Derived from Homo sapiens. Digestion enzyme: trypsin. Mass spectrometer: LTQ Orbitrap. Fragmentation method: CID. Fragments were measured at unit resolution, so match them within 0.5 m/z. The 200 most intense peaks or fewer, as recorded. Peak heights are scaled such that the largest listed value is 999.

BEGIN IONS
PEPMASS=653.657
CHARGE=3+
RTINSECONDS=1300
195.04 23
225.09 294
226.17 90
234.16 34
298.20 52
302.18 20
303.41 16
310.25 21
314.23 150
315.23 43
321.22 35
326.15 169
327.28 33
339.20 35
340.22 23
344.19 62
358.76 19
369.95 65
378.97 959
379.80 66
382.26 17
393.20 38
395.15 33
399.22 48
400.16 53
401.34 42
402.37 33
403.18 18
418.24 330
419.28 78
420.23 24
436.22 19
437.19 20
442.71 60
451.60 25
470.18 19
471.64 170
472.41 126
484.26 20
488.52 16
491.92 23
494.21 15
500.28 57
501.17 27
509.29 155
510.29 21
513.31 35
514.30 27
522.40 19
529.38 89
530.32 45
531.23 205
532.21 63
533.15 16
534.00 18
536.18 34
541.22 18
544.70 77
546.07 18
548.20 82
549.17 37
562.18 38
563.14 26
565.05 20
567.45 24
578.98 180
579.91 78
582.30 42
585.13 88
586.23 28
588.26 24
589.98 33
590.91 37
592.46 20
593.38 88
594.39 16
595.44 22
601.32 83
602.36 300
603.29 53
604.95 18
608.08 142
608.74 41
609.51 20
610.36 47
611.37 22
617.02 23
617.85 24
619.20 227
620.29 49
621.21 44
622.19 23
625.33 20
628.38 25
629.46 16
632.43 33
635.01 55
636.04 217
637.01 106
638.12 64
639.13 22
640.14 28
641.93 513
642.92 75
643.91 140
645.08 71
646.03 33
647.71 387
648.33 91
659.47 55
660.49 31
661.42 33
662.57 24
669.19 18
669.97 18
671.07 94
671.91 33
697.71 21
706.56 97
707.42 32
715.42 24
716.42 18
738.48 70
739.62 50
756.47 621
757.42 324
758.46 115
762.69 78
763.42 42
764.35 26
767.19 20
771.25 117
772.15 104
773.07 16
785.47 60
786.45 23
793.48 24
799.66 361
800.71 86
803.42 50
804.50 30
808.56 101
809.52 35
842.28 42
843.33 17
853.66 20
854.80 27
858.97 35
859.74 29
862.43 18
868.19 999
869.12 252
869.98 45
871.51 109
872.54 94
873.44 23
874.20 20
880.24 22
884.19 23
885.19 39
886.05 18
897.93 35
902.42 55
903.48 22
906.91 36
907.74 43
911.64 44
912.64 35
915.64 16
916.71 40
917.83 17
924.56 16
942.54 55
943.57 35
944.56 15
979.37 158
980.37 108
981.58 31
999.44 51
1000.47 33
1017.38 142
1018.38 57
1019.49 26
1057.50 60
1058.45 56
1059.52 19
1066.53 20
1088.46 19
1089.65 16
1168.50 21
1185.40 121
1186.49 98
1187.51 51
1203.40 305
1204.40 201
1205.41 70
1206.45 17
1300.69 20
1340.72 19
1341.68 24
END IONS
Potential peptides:
  HSHGEAPSVDADPKLPSSK (99%)
Calculated mass: 1957.9494 Da
Taxon: Homo sapiens
Matched peaks: 225.09 -> b2; 234.16 -> y2; 321.22 -> y3; 378.97 -> y7++; 400.16 -> y4-H2O; 418.24 -> y4; 471.64 -> y9++ or y14+++; 509.29 -> b10++; 529.38 -> y10++; 531.23 -> y5; 532.21 -> y5 isotope; 548.20 -> b5; 549.17 -> b5 isotope; 578.98 -> y11++ or y17+++; 593.38 -> b12-H2O++; 602.36 -> b12++; 608.08 -> y18+++; 619.20 -> b6; 620.29 -> b6 isotope; 641.93 -> b13-H2O++; 647.71 -> parent-H2O+++; 671.07 -> y13++; 706.56 -> y14++; 756.47 -> y7; 757.42 -> y7 isotope; 771.25 -> b15++ or y15++; 799.66 -> y16++; 868.19 -> y17++; 871.51 -> y8; 942.54 -> y9; 943.57 -> y9 isotope; 1017.38 -> b10; 1018.38 -> b10 isotope; 1057.50 -> y10; 1088.46 -> b11; 1089.65 -> b11 isotope; 1185.40 -> b12-H2O; 1186.49 -> b12-H2O isotope; 1203.40 -> b12; 1204.40 -> b12 isotope